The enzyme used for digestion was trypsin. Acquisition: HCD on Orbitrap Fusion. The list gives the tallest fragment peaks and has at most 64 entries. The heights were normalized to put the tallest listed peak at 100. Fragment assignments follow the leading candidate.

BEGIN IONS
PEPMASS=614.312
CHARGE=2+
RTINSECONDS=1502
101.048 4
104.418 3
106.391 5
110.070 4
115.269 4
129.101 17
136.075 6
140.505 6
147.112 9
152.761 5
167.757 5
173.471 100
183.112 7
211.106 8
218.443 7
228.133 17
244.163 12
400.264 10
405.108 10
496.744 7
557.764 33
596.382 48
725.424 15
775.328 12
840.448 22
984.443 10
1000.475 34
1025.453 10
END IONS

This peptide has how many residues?
10 residues in total.

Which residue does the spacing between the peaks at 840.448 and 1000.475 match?
Subtraction gives 160.027, which matches the residue mass of cysteine (C) with carbamidomethylation (160.031).

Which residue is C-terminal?
The residue is lysine (K).

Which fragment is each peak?
y1-H2O at 129.101, y1 at 147.112, b2-NH3 at 211.106, b2 at 228.133, y2 at 244.163, y3 at 400.264, y9++ at 557.764, y5 at 596.382, y6 at 725.424, y7 at 840.448, b8 at 984.443, y8 at 1000.475

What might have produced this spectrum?
INC[Carbamidomethyl]DEPVRPK (99%)

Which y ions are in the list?
y1, y2, y3, y5, y6, y7, y8 and y9.

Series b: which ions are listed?
b2 and b8.

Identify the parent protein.
Nidogen-2 isoform X1 (ROHU_011376, A0A498LTT6), residues 963 to 972 (shared; other genes: 1).

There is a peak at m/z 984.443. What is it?
m/z 984.443 is b8: the first 8 residues (INCDEPVR), charge 1+.